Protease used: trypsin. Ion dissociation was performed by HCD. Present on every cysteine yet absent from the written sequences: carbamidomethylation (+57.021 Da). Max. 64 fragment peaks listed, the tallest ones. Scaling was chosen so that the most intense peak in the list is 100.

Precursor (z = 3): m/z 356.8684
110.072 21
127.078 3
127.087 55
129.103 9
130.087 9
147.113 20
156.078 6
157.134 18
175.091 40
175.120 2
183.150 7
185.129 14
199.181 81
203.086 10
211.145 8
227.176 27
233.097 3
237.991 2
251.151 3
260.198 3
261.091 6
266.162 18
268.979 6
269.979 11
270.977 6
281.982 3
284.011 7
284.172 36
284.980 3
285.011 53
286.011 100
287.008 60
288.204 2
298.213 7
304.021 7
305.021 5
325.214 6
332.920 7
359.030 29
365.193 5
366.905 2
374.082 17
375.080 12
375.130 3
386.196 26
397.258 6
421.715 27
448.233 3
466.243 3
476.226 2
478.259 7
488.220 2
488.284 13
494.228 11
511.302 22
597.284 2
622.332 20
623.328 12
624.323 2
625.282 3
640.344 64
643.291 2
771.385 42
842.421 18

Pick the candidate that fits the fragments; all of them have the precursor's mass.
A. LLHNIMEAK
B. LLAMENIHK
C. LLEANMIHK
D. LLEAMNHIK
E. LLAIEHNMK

B, that is, LLAMENIHK.

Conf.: high
Peak assignments: 110.072 immonium H, 129.103 y1-H2O, 130.087 y1-NH3, 147.113 y1, 157.134 internal LA-CO, 175.091 internal AM-CO, 185.129 internal LA, 199.181 a2, 203.086 internal AM, 227.176 b2, 233.097 internal ME-CO, 251.151 internal IH, 261.091 internal ME, 266.162 y2-H2O, 284.172 y2, 298.213 b3, 365.193 internal NIH, 386.196 y6 2+, 397.258 y3, 421.715 y7 2+, 478.259 y8 2+, 488.220 internal MENI, 511.302 y4, 622.332 y5-H2O, 640.344 y5, 771.385 y6, 842.421 y7